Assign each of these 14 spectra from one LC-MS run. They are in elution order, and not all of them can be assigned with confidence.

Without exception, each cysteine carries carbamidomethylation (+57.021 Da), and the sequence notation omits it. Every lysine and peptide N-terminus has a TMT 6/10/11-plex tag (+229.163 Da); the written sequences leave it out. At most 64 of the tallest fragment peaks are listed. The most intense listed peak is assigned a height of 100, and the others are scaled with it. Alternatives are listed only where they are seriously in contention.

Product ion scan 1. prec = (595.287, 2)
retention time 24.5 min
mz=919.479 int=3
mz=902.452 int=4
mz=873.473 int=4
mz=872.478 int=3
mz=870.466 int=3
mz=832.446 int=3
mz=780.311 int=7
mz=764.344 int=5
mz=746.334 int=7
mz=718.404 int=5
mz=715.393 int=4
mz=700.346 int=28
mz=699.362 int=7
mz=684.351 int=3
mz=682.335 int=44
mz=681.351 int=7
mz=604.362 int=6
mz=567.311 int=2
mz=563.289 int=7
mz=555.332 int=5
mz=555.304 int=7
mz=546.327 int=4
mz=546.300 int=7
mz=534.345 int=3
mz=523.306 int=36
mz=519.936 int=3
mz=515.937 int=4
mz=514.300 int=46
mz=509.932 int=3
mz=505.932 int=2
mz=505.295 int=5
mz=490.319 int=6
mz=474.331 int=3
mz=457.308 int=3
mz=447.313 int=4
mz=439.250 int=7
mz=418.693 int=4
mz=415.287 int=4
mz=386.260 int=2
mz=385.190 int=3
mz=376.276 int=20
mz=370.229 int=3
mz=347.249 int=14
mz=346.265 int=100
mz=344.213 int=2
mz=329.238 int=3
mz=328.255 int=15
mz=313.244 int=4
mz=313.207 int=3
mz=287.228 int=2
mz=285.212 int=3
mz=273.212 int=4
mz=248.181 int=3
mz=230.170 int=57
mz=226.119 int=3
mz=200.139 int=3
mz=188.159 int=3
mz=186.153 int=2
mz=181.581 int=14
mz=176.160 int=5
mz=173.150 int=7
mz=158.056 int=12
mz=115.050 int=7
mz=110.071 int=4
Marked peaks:
* 682.335 = y5
* 715.393 = y6-H3PO4
* 546.300 = prec-H3PO4++
* 563.289 = prec-CH4SO++
* 230.170 = intact tag
Interpretation: M(ox)MNT(ph)VIR (35%)
Precursor neutral mass: 1188.559 Da

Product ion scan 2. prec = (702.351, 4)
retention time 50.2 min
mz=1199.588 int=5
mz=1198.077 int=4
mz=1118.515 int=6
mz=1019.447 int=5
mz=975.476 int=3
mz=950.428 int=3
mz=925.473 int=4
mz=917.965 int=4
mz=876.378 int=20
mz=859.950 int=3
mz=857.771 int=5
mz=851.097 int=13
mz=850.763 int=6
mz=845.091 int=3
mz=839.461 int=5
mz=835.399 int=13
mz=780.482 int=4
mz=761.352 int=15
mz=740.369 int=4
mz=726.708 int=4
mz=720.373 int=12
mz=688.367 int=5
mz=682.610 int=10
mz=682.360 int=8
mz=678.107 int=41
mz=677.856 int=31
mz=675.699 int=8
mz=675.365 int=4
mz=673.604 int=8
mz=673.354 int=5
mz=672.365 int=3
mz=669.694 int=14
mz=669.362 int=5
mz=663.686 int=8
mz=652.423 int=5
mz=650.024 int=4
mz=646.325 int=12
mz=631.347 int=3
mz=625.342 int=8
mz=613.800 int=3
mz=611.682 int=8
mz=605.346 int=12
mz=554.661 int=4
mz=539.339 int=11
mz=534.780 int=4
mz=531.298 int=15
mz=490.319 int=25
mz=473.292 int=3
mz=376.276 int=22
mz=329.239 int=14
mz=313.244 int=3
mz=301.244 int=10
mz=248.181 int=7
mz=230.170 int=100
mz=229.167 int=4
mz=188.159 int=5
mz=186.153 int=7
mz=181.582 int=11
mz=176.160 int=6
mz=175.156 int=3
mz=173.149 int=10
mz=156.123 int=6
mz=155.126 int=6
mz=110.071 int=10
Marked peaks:
* 376.276 = y1
* 490.319 = y2
* 605.346 = y3
* 720.373 = y4
* 835.399 = y5
* 950.428 = y6
* 329.239 = b1
* 531.298 = b3
* 646.325 = b4
* 761.352 = b5
* 876.378 = b6
* 473.292 = y2-NH3
* 1019.447 = y7-H3PO4
* 1118.515 = y8-H3PO4
* 301.244 = a1
* 677.856 = prec-H3PO4++++
* 230.170 = intact tag
* 678.107 = prec-H3PO4++++ isotope
Interpretation: VSDDDDKKVS(ph)DDDDNK (99%)
Matched intensity: 57% | Protein: Serine/threonine-protein phosphatase (PF3D7_1018200, C6S3C9) | Precursor neutral mass: 2805.375 Da

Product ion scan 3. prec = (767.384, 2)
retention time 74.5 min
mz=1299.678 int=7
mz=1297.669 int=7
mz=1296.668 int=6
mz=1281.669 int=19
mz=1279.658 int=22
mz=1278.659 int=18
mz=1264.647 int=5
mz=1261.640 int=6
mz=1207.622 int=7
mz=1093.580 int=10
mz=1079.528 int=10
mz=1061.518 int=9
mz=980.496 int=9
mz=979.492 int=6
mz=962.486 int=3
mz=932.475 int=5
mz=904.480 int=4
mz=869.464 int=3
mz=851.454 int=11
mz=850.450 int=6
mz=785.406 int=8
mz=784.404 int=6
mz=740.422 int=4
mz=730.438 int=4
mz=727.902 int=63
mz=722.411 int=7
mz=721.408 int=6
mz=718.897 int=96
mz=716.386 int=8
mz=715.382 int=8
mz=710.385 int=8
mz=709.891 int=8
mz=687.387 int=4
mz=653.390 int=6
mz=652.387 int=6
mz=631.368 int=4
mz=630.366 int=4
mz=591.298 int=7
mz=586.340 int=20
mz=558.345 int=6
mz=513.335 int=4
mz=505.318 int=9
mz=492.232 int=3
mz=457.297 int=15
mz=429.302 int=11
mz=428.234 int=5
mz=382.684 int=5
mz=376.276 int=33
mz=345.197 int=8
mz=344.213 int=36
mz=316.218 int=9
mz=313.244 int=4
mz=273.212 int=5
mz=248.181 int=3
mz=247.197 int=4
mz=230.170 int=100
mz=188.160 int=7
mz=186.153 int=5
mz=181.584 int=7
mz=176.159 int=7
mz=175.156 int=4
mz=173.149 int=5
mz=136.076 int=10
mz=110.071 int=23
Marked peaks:
* 376.276 = y1
* 505.318 = y2
* 652.387 = y3
* 344.213 = b1
* 457.297 = b2
* 586.340 = b3
* 715.382 = b4
* 721.408 = y4-H3PO4
* 850.450 = y5-H3PO4
* 979.492 = y6-H3PO4
* 784.404 = b5-H3PO4
* 316.218 = a1
* 429.302 = a2
* 558.345 = a3
* 687.387 = a4
* 230.170 = intact tag
Interpretation: NLEES(ph)FEK (98%)
Matched intensity: 36% | Protein: Uncharacterized protein (PF3D7_0402400, Q8I202) | Precursor neutral mass: 1532.753 Da

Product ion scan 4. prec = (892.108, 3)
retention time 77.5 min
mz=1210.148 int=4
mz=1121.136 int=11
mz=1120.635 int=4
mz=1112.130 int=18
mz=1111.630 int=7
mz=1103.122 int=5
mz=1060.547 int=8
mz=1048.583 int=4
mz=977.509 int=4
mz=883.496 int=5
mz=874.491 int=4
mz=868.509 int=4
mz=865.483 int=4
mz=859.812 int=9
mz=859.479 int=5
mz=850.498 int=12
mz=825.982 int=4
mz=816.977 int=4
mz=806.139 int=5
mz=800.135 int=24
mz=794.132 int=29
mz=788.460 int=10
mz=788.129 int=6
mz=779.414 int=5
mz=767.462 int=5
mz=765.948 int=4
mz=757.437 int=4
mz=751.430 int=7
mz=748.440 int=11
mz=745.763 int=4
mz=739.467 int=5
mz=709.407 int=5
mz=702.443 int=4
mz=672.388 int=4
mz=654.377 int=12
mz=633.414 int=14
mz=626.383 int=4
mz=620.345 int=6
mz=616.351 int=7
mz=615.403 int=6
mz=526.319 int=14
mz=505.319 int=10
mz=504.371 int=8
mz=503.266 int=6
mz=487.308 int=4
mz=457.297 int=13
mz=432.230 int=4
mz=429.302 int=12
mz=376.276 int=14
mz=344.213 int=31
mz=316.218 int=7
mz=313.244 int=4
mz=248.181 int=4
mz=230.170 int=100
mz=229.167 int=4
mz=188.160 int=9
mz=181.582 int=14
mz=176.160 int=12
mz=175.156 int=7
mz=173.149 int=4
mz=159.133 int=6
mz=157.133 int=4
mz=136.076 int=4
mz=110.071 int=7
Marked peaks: none made
Interpretation: unknown
Precursor neutral mass: 2673.302 Da

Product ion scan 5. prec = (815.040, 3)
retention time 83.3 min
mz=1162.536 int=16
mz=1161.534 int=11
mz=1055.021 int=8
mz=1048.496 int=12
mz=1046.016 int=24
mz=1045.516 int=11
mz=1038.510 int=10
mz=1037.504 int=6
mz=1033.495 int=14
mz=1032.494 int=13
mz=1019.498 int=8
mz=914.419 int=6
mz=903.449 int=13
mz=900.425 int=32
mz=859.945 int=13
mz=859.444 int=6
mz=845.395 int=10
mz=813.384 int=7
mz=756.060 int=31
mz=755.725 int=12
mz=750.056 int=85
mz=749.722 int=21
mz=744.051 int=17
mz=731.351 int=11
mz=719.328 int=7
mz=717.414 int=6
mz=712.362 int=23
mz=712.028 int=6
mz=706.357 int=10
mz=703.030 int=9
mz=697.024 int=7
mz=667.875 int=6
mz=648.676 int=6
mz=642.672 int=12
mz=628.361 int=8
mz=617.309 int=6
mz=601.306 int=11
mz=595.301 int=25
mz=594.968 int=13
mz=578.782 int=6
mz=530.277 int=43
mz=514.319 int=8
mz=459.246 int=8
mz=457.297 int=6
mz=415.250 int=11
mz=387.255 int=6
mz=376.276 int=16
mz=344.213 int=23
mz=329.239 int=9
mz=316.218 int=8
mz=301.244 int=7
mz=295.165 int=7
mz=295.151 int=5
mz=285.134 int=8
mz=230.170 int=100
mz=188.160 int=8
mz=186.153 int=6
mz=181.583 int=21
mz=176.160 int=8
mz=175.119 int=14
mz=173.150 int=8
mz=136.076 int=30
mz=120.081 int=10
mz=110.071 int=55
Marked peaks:
* 295.165 = y2
* 344.213 = b1
* 415.250 = b2
* 530.277 = b3
* 617.309 = b4
* 731.351 = b5
* 845.395 = b6
* 914.419 = b7-H3PO4
* 316.218 = a1
* 387.255 = a2
* 136.076 = imm. Y
* 230.170 = intact tag
Interpretation: NADSNNS(ph)NGS(ph)RKDGIYL (80%)
Precursor neutral mass: 2442.098 Da

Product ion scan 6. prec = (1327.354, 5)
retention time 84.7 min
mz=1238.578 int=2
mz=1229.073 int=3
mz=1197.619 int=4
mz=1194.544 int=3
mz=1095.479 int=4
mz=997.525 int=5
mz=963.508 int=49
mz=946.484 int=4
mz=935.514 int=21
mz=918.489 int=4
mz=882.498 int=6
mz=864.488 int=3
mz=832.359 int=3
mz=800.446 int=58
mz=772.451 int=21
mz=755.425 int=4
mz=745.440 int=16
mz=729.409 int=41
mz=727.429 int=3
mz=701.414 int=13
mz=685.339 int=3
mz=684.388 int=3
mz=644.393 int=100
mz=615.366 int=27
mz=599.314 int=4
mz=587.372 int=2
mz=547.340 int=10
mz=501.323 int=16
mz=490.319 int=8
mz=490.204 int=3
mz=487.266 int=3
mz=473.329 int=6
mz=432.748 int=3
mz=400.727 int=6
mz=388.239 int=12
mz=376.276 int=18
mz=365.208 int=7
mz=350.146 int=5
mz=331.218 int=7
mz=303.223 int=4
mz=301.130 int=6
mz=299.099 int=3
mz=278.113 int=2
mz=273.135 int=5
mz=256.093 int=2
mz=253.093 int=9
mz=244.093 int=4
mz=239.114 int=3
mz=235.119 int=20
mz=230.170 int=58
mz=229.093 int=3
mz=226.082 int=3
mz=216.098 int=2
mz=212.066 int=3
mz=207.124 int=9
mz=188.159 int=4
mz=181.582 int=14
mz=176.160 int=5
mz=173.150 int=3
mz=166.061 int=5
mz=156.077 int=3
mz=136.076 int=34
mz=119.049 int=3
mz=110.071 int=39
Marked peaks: none made
Interpretation: no peptide assigned
Precursor neutral mass: 6631.734 Da

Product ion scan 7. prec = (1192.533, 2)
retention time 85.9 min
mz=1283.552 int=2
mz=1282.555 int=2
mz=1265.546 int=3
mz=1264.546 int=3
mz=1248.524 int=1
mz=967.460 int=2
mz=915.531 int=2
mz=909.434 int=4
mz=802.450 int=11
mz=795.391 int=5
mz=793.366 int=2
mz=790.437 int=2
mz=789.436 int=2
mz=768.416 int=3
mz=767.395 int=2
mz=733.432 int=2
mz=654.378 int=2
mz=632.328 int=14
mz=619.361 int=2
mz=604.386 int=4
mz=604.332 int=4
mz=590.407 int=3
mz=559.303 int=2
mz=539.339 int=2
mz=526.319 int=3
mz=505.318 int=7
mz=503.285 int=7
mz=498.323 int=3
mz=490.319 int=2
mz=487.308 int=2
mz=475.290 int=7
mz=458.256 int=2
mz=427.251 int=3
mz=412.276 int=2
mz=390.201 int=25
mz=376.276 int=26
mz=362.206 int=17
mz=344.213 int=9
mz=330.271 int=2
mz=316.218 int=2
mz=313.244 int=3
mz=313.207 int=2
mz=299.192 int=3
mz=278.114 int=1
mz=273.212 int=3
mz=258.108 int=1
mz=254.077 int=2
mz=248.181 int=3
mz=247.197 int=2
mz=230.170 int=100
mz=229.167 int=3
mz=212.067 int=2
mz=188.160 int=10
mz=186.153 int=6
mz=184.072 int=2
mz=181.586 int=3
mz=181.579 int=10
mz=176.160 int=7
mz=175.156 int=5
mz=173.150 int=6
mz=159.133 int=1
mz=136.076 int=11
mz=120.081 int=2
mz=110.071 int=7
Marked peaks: none made
Interpretation: no peptide assigned
Precursor neutral mass: 2383.051 Da

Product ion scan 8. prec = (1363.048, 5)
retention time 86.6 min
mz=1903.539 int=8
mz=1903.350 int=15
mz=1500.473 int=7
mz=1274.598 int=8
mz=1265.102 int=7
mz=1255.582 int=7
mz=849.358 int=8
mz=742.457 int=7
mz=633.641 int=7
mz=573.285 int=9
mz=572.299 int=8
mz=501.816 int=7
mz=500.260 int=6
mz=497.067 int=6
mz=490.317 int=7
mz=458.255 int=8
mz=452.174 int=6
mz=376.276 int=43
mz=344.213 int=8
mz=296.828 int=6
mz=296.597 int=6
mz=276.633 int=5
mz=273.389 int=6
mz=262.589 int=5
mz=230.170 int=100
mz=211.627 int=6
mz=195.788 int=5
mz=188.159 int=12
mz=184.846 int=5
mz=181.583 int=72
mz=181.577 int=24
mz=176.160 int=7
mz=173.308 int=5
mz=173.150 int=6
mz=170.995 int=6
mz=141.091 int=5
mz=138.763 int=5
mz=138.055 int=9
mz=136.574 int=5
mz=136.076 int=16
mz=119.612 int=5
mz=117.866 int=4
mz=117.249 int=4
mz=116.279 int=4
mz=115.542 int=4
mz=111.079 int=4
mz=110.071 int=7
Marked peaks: none made
Interpretation: no reliable match
Precursor neutral mass: 6810.204 Da

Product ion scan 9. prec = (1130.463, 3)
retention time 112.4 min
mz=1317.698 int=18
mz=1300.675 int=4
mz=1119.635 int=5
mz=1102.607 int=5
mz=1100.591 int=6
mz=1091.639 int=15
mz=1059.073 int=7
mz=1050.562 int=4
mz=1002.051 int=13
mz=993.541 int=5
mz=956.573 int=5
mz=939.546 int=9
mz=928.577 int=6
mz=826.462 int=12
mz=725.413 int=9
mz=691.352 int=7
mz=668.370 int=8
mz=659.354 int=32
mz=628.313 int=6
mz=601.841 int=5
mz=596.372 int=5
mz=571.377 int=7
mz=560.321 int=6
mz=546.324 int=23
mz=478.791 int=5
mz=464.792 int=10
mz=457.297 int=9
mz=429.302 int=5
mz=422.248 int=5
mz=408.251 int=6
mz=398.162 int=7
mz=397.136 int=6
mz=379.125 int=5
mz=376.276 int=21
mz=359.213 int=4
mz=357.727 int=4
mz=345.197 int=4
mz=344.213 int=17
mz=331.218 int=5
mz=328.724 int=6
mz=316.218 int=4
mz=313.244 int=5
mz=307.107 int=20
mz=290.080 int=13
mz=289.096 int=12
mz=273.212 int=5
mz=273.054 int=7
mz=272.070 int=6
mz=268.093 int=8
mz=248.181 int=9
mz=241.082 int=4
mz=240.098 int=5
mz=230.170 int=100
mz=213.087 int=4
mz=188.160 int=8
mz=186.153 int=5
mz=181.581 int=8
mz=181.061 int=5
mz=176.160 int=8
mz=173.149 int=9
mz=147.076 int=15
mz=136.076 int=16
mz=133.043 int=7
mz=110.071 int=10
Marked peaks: none made
Interpretation: no peptide assigned
Precursor neutral mass: 3388.367 Da

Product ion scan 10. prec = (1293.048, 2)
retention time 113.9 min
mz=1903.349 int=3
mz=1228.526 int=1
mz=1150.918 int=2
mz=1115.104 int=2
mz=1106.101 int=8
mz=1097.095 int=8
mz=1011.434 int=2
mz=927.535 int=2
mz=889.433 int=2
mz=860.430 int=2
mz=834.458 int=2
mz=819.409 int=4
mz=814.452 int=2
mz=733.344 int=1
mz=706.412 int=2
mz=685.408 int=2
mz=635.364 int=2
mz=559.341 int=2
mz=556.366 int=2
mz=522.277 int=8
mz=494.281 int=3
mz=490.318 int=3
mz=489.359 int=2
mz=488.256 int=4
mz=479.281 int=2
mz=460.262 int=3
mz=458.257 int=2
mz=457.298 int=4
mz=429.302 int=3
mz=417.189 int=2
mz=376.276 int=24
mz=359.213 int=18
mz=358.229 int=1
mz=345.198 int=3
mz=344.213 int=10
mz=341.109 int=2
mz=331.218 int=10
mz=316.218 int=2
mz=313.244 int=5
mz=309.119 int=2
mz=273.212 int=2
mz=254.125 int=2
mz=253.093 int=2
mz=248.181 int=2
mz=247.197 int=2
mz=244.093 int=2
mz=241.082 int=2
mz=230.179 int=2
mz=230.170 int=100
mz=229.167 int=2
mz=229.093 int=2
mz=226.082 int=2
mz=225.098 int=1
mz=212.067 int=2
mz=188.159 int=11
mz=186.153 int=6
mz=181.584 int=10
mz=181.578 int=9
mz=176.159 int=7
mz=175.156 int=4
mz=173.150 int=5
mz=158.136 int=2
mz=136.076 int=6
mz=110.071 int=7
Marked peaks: none made
Interpretation: no reliable match
Precursor neutral mass: 2584.081 Da

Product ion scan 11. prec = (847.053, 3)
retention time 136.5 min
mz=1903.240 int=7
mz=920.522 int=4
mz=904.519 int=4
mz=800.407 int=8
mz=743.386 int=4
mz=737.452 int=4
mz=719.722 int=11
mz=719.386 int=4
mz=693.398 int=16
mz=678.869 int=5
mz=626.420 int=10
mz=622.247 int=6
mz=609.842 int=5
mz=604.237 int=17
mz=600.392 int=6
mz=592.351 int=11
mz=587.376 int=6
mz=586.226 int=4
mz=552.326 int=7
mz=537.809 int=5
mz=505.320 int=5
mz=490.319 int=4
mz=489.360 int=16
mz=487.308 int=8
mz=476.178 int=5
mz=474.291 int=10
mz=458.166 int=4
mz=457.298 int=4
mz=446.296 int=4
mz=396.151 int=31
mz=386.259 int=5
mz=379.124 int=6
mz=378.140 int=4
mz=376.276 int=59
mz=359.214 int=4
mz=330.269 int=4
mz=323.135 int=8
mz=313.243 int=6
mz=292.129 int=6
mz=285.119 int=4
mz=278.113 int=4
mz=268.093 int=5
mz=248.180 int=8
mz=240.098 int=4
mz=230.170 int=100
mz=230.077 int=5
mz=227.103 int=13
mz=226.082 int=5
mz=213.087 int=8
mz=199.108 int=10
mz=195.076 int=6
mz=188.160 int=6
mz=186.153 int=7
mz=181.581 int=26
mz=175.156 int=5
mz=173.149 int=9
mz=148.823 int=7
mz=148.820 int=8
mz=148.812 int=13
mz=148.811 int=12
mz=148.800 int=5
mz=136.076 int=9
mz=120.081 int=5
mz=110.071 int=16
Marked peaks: none made
Interpretation: unidentified
Precursor neutral mass: 2538.137 Da

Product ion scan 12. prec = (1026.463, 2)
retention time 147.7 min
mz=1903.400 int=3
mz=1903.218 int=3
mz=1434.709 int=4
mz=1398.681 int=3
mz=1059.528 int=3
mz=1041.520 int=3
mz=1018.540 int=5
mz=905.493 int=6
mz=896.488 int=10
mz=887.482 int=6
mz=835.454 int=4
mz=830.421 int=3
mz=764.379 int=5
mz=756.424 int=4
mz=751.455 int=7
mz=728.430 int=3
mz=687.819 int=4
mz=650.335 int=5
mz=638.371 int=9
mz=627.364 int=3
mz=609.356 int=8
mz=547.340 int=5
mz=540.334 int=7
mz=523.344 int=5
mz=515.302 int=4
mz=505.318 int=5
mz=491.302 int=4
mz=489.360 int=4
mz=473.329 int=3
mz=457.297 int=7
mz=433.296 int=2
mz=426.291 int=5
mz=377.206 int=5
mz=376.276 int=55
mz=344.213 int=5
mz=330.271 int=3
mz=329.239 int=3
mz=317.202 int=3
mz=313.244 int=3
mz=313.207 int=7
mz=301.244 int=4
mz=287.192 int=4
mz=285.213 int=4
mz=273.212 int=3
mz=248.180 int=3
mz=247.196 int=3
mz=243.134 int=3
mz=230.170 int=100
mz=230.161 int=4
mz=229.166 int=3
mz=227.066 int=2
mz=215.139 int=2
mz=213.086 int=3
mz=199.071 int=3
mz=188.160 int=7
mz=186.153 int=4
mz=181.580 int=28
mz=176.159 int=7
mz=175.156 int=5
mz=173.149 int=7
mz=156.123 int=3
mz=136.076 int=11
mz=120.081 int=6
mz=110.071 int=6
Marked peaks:
* 376.276 = y1
* 491.302 = y2
* 638.371 = y3
* 751.455 = y4
* 377.206 = b1
* 426.291 = b2-CH4SO
* 540.334 = b3-CH4SO
* 120.081 = imm. F
* 230.170 = intact tag
Interpretation: M(ox)LNS(ph)FS(ph)TDIFDK (30%); M(ox)LNS(ph)FST(ph)DIFDK (30%); M(ox)LNSFS(ph)T(ph)DIFDK (10%)
Localization is not certain.
Precursor neutral mass: 2050.911 Da

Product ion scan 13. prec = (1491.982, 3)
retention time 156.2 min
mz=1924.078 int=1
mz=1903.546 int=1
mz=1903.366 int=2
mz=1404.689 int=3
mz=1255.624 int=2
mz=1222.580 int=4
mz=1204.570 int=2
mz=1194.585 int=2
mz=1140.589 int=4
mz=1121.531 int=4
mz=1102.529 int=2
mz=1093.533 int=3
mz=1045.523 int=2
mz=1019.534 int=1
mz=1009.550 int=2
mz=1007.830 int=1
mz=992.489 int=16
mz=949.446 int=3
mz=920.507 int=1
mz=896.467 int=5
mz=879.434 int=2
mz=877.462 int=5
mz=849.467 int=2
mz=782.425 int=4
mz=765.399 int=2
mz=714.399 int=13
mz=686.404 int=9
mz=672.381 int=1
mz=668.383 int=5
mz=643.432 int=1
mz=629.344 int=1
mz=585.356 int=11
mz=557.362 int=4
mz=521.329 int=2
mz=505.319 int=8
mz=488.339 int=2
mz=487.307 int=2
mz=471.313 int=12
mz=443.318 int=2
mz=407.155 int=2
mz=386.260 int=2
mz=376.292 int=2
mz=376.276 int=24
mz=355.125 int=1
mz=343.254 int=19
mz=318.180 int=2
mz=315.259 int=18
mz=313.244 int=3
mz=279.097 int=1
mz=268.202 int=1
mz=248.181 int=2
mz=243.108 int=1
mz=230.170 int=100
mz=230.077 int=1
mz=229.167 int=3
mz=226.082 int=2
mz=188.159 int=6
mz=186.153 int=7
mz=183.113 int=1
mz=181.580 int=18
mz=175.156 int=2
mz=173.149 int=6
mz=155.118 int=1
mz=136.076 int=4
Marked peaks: none made
Interpretation: no confident match
Precursor neutral mass: 4472.924 Da

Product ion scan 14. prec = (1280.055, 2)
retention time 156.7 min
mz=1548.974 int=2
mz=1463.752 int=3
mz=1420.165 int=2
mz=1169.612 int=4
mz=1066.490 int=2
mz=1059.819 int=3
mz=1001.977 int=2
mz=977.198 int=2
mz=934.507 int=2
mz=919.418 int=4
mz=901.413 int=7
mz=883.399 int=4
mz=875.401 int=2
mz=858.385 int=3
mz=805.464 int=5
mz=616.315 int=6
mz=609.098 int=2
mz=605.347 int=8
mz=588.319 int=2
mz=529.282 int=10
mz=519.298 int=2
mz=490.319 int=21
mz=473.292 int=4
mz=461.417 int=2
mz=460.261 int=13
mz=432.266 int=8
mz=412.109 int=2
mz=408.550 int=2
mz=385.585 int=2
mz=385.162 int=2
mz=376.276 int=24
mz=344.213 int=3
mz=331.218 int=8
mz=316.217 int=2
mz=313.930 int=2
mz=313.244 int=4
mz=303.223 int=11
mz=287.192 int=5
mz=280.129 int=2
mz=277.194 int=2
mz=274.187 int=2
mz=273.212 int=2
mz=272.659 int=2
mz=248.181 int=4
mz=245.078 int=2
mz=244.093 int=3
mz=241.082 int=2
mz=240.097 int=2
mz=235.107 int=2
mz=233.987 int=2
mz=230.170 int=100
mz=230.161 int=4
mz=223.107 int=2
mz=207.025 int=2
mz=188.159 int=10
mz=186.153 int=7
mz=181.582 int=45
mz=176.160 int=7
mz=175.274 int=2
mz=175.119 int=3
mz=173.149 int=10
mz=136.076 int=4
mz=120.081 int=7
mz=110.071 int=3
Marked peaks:
* 376.276 = y1
* 490.319 = y2
* 605.347 = y3
* 805.464 = y5
* 934.507 = y6
* 331.218 = b1
* 460.261 = b2
* 473.292 = y2-NH3
* 588.319 = y3-NH3
* 529.282 = b3-H3PO4
* 616.315 = b4-H3PO4
* 919.418 = b7-H3PO4
* 1066.490 = b8-H3PO4
* 303.223 = a1
* 432.266 = a2
* 120.081 = imm. F
* 230.170 = intact tag
Interpretation: TES(ph)STSDFFS(ph)FESIDNK (60%); TESS(ph)TSDFFS(ph)FESIDNK (20%); TESSTS(ph)DFFS(ph)FESIDNK (10%); TESST(ph)SDFFS(ph)FESIDNK (5%)
Localization is not certain.
Protein: Basal complex transmembrane protein 2 (PF3D7_0704100, C0H4K4) | Precursor neutral mass: 2558.095 Da

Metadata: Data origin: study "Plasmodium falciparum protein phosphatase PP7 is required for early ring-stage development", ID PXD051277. Sample species: Plasmodium falciparum 3D7. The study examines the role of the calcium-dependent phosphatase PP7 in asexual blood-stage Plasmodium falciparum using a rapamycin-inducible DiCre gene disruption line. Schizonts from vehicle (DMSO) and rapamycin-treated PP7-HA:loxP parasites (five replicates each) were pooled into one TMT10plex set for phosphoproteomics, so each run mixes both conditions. The peptides result from digestion with trypsin. The instrument in this experiment was Orbitrap Eclipse; ions were fragmented by HCD.